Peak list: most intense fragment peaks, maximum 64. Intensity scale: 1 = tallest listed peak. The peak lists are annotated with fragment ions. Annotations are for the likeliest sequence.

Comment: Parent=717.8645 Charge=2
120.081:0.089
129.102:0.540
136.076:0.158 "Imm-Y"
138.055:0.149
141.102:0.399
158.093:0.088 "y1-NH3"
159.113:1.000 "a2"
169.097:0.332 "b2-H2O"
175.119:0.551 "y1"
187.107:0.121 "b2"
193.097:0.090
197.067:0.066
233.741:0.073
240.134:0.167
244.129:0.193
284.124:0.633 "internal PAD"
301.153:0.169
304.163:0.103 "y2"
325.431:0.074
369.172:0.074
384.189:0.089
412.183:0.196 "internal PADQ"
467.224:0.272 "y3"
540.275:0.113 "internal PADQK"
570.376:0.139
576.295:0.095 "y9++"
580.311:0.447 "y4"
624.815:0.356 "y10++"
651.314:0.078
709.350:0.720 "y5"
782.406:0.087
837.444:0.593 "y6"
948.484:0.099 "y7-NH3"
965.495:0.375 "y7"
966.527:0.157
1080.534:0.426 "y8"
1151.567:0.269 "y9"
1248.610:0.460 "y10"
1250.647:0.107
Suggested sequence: SVPADQKELYER (near certain)
Chemical formula: C62H99N17O22
Monoisotopic mass: 1433.7151 Da
Bonds covered: 10 of 11
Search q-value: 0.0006
Observed mass: 1433.714 Da

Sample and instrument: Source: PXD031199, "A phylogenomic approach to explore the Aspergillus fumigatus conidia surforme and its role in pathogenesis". Conditions of this sample: material: conidial surface peptides (trypsin shaving); medium: potato dextrose agar. The proteins were cleaved with trypsin. The mass spectrometer was Q Exactive HF.